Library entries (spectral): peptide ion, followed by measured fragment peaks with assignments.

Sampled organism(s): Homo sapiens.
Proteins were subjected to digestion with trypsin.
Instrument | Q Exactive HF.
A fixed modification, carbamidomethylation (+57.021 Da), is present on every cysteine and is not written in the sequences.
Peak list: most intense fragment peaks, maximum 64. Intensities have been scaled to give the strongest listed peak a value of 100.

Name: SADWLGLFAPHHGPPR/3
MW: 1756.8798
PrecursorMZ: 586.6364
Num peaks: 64
147.113 96
157.133 56
159.076 29 b(2)
159.091 100 imm W
169.133 15
173.128 28
175.118 59 y(1)
183.150 14
185.128 39
185.165 66
186.088 32
197.128 55
199.180 38
201.123 48
212.102 13
213.159 14
215.138 37
225.123 42
228.133 13
232.075 35
240.098 42
241.081 12
242.149 36
243.108 45
243.133 15
251.149 13
260.197 40
272.174 15 y(2)
283.201 43
288.203 14
302.112 31
311.135 15
311.198 15
313.186 28
372.176 15 int PHH
375.204 12
379.205 12
380.147 13
399.211 15 y(7)^2
426.247 35 y(4)
440.236 15
563.305 58 y(5)
588.349 57
593.314 14 y(11)^2
639.331 53
700.369 16 y(6)
770.378 16
797.414 93 y(7)
816.421 13
825.409 72
827.457 70
828.451 14
863.460 15
868.461 18 y(8)
885.501 17
930.500 13
944.418 15
945.425 46
959.528 40
962.477 56
1015.503 37 y(9)
1057.500 13
1073.510 12
1219.681 16
Assignment confidence: 99%

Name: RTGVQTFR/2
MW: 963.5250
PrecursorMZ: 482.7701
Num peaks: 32
157.108 16 y(1)-H2O
158.092 41 y(1)-NH3
175.119 100 y(1)
199.108 13
199.181 15
213.133 11
221.127 8
225.656 8
303.953 9
305.159 9 y(2)-NH3
339.623 6
364.209 8
369.188 11
397.216 9 b(4)-NH3
414.247 15 b(4)
473.768 8 p-H2O^2
474.254 16 p-NH3^2
511.276 30
542.304 32 b(5)
640.318 9
643.353 33 b(6)
707.380 42 y(6)
737.368 36
762.421 37 a(7)
773.397 10 b(7)-NH3
790.412 32 b(7)
808.427 44 y(7)
809.443 12
813.738 7
818.415 8
820.433 8
905.474 28
Assignment confidence: 99%

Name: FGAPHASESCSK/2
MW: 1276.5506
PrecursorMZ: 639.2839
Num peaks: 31
147.112 43 y(1)
166.061 11
169.633 9
175.119 34
195.113 12
205.097 72 b(2)
207.122 9 int PH-CO
209.103 10 int HA
220.199 9
234.144 12 y(2)
235.119 65 int PH
276.136 11 b(3)
303.958 14
368.164 9
394.175 10 y(3)
453.189 36 y(8)^2
481.208 16 y(4)
501.716 48 y(9)^2
510.244 9 b(5)
581.278 10 b(6)
689.327 14
690.333 20
697.282 49 y(6)
740.846 10
742.384 11
768.319 100 y(7)
769.309 16
789.367 9
905.374 50 y(8)
968.469 16
1002.432 52 y(9)
Assignment confidence: 99%

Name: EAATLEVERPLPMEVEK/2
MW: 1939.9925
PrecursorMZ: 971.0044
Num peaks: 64
147.113 48 y(1)
169.097 9
173.092 34 a(2)
201.086 38 b(2)
215.139 10 int TL
226.119 11
240.134 56
243.134 26 int LE
258.145 73 y(2)-H2O
272.123 21 b(3)
276.154 52 y(2)
303.954 13
328.188 21
330.171 9
337.151 28
355.160 31 b(4)-H2O
358.141 40 int PME
373.173 12 b(4)
375.223 43 y(3)
385.172 20
427.255 9
457.213 21 int PMEV
468.243 24 b(5)-H2O
486.256 22 b(5)
504.264 20 y(4)
545.326 9
692.313 10
732.356 45 y(6)
779.338 12
836.355 32
837.359 34
942.486 23 y(8)
952.493 12
983.434 41
984.433 43
999.506 29 b(9)
1000.492 10
1081.535 25
1082.512 20
1083.502 10
1181.635 28
1191.632 9 b(11)-H2O
1198.530 35
1209.649 70 b(11)
1227.635 11 y(10)
1298.549 11
1299.570 35
1326.694 29 y(11)
1327.687 30 y(11) M+1
1370.592 12
1437.725 10 b(13)
1455.744 38 y(12)
1466.645 21
1467.667 100
1468.648 33
1469.670 10
1554.677 34
1566.794 52 b(14)
1567.772 34
1568.811 25 y(13)
1638.837 11
1665.804 21
1666.848 25
1794.870 29 b(16)
Assignment confidence: 99%